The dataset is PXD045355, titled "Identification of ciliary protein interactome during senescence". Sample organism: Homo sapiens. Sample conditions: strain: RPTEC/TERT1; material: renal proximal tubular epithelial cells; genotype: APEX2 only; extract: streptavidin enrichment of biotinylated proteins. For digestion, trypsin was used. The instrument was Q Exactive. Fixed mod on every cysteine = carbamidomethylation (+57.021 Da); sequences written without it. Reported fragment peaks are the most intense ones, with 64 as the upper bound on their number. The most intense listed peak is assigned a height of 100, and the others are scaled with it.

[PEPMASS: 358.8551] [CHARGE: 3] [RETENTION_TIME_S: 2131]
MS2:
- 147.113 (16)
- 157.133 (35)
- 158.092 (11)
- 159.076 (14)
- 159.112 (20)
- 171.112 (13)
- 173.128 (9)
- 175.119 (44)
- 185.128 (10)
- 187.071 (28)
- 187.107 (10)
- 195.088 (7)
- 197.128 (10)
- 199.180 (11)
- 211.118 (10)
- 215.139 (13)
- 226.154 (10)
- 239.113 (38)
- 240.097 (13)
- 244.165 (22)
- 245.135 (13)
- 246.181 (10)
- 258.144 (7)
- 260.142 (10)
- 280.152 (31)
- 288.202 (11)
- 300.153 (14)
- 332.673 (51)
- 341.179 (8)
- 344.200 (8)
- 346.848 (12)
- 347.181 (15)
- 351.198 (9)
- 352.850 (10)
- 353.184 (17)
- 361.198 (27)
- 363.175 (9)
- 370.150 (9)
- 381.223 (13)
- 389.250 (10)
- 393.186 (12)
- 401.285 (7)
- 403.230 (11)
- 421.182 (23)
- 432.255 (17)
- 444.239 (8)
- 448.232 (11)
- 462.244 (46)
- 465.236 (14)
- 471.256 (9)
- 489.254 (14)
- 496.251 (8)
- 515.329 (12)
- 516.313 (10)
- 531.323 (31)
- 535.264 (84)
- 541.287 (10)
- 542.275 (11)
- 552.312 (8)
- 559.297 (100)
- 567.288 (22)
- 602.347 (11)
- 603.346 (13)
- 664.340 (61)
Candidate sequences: {"QQMKPTWR": "99%"}
Share of listed intensity explained: 32%; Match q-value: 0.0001; Species: Homo sapiens; Observed mass: 1073.543 Da; Residues whose order the peaks leave open: Q1-M3
Peak annotations: y1 = 175.12; y2 = 361.20; y3 = 462.24; y4 = 559.30; y4++ = 280.15; y5++ = 344.20; y1-NH3 = 158.09; y3-H2O = 444.24; y4-H2O = 541.29; y4-NH3 = 542.28; y7-NH3++ = 465.24; b2-H2O = 239.11; b2-NH3 = 240.10; b3-H2O = 370.15; prec-H2O+++ = 352.85